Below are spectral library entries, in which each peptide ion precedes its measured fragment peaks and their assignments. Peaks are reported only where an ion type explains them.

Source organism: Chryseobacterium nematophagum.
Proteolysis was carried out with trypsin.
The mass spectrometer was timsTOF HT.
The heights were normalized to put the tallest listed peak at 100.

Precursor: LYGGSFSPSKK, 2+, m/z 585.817
(249.16 6) a2+
(275.21 1) y2+
(277.15 2) b2+
(313.19 4) int. PSK
(362.24 1) y3+
(400.22 2) int. SPSK
(459.29 15) y4+
(546.33 8) y5+
(693.39 7) y6+
(780.43 7) y7+
(837.45 13) y8+
(876.46 7) y9-H2O+
(894.47 100) y9+
(1039.52 2) y10-H2O+
(1057.53 34) y10+
(1170.62 10) parent+
Match probability: 99%